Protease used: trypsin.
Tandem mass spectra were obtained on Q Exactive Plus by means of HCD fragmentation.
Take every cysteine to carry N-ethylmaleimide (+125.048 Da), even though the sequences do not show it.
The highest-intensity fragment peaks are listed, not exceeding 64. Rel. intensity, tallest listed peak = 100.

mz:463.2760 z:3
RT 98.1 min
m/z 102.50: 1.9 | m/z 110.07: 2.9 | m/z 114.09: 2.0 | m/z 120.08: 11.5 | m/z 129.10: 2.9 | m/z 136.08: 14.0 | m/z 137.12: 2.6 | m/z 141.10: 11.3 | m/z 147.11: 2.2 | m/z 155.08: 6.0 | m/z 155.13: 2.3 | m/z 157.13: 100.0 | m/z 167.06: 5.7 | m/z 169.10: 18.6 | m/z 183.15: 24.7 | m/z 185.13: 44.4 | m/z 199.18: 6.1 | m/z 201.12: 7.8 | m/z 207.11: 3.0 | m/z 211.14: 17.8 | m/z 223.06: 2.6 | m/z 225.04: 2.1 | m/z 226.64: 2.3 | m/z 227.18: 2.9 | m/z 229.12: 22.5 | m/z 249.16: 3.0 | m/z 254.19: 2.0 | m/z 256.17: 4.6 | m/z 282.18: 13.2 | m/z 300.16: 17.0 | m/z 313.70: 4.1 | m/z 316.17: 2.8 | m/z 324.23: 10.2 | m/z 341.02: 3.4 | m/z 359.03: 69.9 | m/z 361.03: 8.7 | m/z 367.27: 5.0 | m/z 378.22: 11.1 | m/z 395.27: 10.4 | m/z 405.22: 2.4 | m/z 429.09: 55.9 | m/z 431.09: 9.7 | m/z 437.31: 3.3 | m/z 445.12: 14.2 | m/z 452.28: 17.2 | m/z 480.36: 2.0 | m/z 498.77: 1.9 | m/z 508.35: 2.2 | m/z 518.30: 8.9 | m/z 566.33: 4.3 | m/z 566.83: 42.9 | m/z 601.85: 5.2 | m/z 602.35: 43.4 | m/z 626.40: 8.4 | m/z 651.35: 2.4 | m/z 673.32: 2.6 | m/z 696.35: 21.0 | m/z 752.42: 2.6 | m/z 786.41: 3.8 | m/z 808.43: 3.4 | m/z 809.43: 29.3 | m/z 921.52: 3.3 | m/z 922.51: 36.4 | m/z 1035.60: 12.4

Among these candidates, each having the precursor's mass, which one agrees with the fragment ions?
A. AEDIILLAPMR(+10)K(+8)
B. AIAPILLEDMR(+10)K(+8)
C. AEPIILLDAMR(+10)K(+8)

Answer: B
Matched b and y ion counts: 3 for A, 13 for B and 3 for C.

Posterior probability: 0.99
Peak assignments: 137.12 = y1-H2O; 141.10 = int(AP-CO); 155.13 = y1; 157.13 = a2; 169.10 = int(AP); 183.15 = int(PI-CO); 185.13 = b2; 199.18 = int(IL-CO); 211.14 = int(PI); 226.64 = y3++; 227.18 = int(IL); 256.17 = b3; 282.18 = int(IAP); 324.23 = int(PIL); 378.22 = y9+++; 395.27 = int(IAPI); 405.22 = y6++; 437.31 = int(PILL); 452.28 = y3; 518.30 = y8++; 566.83 = y9++; 602.35 = y10++; 696.35 = y5; 809.43 = y6; 922.51 = y7; 1035.60 = y8